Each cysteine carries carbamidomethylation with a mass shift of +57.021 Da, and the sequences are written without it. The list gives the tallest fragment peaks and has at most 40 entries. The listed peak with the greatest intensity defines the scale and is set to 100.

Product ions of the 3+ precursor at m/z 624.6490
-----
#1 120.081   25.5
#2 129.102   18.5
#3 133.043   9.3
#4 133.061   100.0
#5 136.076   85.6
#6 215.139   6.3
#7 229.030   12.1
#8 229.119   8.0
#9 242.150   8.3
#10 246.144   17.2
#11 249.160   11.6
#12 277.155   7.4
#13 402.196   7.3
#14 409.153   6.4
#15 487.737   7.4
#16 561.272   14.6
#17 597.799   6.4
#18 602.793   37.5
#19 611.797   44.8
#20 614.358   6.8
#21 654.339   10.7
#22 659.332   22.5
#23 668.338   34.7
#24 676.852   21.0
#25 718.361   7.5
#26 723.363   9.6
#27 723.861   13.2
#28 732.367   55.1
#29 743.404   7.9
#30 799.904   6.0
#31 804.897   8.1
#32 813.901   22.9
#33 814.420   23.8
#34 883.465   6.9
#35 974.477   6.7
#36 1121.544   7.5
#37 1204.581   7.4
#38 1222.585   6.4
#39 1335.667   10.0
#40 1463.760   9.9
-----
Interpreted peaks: 133.061 = y1 | 246.144 = y2 | 614.358 = b5 | 743.404 = b6 | 974.477 = b8 | 487.737 = b8^2 | 1121.544 = b9 | 561.272 = b9^2 | 1222.585 = b10 | 611.797 = b10^2 | 1335.667 = b11 | 668.338 = b11^2 | 732.367 = b12^2 | 813.901 = b13^2 | 229.119 = y2-NH3 | 1204.581 = b10-H2O | 602.793 = b10-H2O^2 | 659.332 = b11-H2O^2 | 723.363 = b12-H2O^2 | 723.861 = b12-NH3^2 | 804.897 = b13-H2O^2 | 215.139 = TL internal | 242.150 = LQ internal | 249.160 = YL-CO internal | 277.155 = YL internal | 409.153 = CFT internal | 120.081 = F immonium | 133.043 = C(cam) immonium | 136.076 = Y immonium
Likeliest peptide: KRSIEEACFTLQYLN, 0.99
PTMs: only the fixed ones | Monoisotopic mass: 1870.9247 Da | Intensity explained: 82% | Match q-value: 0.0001 | From protein: Microtubule-associated protein 1B (MAP1B, P46821) | Residues: 375-389 | Species: Homo sapiens

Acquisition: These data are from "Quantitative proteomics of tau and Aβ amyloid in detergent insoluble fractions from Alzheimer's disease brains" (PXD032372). In terms of species, the sample is from Homo sapiens. Experimental condition: material: frontal cortex; clinical group: Alzheimer's disease. Digest: Lys-N. MS instrument: Orbitrap Eclipse | fragmentation: HCD.